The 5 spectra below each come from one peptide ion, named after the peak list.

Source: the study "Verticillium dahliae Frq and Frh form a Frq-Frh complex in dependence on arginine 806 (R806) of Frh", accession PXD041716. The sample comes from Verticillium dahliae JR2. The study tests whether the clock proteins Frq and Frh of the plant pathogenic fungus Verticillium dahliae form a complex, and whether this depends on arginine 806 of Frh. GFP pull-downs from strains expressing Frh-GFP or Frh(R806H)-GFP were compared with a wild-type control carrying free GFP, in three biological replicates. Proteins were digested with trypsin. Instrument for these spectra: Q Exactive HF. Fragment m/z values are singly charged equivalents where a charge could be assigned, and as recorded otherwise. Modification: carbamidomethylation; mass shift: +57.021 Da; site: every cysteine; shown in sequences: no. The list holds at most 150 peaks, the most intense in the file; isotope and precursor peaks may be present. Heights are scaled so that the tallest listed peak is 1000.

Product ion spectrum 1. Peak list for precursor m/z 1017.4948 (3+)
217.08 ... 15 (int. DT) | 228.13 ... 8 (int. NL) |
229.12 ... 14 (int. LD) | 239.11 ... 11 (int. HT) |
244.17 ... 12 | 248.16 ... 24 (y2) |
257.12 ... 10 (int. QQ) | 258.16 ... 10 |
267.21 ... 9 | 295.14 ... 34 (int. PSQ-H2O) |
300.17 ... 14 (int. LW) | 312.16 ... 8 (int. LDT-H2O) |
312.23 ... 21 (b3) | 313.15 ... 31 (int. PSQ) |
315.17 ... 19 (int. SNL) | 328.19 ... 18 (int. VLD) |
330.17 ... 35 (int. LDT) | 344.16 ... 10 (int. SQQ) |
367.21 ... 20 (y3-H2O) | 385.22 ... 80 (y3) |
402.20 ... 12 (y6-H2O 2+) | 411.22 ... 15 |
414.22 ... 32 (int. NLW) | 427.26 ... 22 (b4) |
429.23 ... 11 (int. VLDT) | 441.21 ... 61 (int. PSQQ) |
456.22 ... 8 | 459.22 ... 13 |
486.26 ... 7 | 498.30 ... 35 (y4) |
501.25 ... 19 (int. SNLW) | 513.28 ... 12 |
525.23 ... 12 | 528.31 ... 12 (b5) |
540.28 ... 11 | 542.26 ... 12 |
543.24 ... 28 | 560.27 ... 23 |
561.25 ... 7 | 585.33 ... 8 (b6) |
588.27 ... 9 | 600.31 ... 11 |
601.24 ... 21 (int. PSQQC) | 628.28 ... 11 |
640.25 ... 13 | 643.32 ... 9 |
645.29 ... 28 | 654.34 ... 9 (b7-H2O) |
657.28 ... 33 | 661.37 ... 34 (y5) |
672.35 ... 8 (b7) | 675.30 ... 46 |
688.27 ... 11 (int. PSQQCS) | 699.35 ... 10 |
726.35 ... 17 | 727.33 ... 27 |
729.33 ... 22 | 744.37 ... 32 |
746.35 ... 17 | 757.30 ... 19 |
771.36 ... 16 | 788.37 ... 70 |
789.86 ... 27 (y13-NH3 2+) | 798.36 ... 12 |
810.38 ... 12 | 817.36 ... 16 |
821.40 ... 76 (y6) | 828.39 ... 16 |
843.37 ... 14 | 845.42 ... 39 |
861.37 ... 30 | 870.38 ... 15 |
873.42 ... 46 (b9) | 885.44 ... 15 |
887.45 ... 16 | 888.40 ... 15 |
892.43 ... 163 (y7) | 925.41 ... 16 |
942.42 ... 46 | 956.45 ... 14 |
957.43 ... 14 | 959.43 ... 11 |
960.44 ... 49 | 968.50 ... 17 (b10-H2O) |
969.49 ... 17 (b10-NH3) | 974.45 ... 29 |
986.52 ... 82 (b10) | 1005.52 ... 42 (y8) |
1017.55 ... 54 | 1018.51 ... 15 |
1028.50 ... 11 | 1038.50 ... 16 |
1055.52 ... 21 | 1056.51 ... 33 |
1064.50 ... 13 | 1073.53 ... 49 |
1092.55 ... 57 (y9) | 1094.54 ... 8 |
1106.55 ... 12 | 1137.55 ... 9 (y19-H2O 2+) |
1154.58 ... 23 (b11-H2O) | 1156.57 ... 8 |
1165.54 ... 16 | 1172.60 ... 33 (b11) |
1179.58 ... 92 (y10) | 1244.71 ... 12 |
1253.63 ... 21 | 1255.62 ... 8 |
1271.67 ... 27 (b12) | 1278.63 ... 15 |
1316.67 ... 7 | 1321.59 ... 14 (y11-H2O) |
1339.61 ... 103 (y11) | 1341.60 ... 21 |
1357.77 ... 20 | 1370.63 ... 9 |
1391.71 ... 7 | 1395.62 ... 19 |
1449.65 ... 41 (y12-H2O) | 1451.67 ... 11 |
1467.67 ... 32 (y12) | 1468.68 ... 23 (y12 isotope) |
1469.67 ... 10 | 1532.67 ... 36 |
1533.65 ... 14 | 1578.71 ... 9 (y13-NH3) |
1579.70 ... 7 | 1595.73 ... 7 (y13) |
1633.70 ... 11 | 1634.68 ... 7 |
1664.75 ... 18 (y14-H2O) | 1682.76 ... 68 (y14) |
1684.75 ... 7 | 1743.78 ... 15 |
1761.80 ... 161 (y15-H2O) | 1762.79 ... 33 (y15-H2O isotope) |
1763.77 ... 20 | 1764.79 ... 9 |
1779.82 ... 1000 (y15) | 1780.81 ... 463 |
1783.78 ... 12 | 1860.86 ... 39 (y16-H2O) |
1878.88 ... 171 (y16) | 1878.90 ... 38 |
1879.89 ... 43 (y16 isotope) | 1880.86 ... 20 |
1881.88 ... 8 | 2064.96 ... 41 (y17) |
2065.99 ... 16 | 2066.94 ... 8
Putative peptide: VVLDTGSSNLWVPSQQCSSIACYLHTK - very strong, 99%
Elemental formula: C132H208N36O43S2
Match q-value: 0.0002
Source protein: Peptidase A1 domain-containing protein (BJF96_g4159, A0A2J8CLK8)

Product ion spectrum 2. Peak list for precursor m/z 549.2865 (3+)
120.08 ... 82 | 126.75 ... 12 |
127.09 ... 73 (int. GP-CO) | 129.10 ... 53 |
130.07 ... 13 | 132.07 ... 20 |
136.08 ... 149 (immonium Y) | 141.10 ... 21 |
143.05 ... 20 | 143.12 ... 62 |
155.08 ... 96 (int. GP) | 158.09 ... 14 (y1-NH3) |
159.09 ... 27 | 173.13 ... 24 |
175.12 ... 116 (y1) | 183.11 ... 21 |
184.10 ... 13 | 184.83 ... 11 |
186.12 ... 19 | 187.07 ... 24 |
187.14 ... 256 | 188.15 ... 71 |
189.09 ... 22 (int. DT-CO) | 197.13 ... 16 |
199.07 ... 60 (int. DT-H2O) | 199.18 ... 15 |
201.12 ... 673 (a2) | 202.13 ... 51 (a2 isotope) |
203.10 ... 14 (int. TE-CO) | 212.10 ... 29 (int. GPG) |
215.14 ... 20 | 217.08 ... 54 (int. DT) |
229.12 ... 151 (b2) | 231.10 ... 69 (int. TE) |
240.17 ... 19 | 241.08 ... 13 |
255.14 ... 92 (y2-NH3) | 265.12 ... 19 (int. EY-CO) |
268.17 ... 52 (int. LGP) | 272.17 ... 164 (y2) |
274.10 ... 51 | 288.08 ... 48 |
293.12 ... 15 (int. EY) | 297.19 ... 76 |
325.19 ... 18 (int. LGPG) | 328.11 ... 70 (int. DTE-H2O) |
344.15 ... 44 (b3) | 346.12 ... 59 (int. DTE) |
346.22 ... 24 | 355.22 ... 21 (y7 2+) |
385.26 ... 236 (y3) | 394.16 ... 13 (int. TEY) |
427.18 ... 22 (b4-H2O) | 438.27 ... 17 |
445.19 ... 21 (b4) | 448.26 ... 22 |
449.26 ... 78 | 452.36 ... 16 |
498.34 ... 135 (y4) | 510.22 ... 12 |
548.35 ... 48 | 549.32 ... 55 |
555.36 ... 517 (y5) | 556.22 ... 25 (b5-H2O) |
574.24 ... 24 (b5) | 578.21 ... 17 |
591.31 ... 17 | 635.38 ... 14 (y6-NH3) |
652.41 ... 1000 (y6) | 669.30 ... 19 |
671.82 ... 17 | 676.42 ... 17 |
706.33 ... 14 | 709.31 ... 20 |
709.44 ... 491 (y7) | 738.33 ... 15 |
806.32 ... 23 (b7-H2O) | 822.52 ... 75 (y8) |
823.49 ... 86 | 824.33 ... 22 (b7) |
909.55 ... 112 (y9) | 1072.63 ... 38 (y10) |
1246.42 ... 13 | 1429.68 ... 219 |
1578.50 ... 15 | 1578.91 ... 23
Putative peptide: DLDTEYSLGPGILPR - very strong, 99%
Elemental formula: C73H116N18O25
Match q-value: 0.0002

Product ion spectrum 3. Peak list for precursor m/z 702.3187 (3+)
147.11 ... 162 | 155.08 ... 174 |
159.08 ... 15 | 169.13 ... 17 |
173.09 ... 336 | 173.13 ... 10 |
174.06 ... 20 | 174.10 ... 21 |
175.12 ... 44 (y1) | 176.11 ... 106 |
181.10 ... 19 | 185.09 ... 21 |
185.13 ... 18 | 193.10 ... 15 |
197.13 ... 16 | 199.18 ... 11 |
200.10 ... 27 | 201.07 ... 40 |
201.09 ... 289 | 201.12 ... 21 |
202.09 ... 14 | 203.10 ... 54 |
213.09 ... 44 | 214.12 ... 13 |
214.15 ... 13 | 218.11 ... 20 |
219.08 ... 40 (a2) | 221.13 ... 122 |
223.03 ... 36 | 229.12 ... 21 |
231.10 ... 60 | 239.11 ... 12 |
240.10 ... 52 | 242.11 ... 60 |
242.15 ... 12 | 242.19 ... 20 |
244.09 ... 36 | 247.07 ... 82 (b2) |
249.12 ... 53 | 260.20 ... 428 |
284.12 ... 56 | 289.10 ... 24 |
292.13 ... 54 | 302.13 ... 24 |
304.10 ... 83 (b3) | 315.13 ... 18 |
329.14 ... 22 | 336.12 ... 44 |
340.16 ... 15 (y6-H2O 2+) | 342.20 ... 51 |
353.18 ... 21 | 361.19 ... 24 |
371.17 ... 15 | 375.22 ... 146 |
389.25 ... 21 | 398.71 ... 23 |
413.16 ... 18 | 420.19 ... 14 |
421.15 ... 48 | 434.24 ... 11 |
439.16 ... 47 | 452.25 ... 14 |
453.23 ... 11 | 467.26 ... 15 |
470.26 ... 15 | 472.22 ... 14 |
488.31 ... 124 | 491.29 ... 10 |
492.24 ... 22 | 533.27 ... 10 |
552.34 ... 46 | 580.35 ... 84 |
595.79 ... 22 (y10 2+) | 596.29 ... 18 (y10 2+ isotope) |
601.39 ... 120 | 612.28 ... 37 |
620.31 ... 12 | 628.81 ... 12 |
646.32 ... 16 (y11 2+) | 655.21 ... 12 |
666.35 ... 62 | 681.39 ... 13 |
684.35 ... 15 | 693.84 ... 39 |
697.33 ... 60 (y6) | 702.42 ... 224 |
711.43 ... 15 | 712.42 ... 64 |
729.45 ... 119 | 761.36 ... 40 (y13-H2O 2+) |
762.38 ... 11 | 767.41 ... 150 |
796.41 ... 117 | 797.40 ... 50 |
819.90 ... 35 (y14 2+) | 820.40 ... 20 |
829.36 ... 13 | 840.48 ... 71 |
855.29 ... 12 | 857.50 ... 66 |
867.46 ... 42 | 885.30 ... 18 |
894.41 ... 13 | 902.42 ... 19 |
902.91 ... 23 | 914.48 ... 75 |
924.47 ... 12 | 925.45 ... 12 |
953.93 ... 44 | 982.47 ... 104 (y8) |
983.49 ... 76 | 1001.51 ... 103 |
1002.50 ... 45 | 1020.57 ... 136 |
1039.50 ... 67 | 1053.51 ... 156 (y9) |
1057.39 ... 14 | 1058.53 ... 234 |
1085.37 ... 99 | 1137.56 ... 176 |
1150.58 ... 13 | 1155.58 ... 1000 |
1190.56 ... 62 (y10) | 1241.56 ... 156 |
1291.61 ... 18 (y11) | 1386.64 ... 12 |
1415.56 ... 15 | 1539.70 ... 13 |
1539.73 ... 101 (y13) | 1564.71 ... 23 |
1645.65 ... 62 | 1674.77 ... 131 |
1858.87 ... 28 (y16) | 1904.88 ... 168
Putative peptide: MDGYVFTTHAWVQSYGSR - strong, 90%
Elemental formula: C95H133N25O28S
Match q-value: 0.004
Source protein: 5-methyltetrahydropteroyltriglutamate--homocysteine S-methyltransferase (BJF96_g7492, A0A2J8FR33)

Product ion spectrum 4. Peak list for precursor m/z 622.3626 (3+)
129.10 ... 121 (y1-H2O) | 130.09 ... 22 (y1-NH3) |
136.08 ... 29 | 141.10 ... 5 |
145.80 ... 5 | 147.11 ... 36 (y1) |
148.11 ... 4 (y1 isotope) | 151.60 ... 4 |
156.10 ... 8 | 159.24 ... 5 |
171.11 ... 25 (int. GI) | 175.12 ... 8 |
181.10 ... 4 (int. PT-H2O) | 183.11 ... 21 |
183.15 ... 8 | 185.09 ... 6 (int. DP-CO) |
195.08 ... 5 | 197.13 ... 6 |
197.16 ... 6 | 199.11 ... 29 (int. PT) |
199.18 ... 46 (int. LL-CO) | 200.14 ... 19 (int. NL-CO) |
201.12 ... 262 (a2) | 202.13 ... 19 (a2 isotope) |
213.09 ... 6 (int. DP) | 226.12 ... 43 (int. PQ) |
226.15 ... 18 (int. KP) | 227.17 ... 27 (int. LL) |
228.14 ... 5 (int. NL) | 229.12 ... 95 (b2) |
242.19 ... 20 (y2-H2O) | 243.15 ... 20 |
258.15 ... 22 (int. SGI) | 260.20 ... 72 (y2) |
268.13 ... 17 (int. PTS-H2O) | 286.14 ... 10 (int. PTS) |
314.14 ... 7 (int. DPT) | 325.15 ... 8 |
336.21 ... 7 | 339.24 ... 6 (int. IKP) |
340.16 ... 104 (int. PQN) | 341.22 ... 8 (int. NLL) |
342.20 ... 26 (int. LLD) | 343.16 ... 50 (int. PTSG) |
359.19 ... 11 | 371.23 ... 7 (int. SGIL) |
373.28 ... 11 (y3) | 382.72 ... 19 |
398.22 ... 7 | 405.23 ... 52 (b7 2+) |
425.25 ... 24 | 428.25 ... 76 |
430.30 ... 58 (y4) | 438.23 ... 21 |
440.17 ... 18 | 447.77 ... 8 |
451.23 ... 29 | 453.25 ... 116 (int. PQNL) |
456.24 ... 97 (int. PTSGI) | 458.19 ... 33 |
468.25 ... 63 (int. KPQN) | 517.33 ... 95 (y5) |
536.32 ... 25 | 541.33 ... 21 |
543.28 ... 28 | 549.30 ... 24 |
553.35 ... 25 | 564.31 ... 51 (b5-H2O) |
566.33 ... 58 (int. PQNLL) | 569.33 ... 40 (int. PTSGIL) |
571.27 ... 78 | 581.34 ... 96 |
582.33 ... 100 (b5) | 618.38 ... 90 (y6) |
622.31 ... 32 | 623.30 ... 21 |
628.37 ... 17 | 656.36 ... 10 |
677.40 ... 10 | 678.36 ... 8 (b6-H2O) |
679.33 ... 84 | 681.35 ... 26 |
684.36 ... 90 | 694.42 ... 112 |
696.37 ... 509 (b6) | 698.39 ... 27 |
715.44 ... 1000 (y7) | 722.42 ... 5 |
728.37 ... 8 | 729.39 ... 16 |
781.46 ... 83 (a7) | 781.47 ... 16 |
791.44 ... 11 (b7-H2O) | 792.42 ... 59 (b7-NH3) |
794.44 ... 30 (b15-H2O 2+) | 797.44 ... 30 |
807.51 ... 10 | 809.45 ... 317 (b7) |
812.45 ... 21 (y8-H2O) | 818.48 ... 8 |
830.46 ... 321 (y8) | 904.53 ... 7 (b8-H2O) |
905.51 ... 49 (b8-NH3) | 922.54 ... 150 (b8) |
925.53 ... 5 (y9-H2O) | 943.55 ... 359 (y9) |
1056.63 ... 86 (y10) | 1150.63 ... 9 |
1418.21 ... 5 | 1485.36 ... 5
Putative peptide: DIKPQNLLLDPTSGILK - very strong, 99%
Elemental formula: C84H145N21O26
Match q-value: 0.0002
Source protein: Glycogen synthase kinase 1 (BJF96_g6005, A0A2J8FG37)

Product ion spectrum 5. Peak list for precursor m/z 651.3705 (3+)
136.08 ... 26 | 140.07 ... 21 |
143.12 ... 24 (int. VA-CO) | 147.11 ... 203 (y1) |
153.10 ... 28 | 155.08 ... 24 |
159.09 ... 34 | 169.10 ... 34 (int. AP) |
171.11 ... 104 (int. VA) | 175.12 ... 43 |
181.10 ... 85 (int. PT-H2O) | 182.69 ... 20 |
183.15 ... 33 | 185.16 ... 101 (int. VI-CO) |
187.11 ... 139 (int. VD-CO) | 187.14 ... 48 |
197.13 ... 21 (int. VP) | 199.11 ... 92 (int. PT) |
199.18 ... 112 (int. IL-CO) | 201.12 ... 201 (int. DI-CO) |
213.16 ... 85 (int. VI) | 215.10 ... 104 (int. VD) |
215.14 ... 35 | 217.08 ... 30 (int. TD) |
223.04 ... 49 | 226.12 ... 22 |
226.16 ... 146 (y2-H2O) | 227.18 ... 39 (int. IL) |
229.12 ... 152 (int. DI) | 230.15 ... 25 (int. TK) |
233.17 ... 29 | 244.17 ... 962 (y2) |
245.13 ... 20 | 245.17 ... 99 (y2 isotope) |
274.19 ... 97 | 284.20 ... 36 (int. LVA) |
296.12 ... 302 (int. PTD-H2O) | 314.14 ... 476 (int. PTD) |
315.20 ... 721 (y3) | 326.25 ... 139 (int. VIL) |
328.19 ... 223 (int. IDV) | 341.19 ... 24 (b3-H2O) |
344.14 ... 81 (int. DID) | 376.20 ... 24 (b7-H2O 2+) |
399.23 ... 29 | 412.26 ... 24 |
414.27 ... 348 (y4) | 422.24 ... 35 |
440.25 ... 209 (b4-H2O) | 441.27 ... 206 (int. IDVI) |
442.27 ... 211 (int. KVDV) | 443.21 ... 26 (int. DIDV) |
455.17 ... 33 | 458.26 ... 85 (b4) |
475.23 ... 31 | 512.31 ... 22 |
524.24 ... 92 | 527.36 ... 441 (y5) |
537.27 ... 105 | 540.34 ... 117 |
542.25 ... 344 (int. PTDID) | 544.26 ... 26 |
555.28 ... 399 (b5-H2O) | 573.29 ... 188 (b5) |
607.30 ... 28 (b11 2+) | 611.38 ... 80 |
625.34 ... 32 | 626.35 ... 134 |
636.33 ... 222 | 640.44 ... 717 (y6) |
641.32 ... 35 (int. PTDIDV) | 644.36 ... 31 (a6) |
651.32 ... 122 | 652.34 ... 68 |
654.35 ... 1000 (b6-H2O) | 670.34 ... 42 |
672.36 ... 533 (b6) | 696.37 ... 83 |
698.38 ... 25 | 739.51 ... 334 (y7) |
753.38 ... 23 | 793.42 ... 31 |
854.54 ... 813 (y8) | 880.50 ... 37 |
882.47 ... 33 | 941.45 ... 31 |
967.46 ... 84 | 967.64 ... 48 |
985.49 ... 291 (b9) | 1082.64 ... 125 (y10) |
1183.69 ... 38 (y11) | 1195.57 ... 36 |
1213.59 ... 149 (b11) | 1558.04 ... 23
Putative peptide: ETKVDVPTDIDVILVAPK - very strong, 99%
Elemental formula: C88H150N20O29
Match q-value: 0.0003
Source protein: Ketol-acid reductoisomerase, mitochondrial (BJF96_g7234, A0A2J8BXJ1)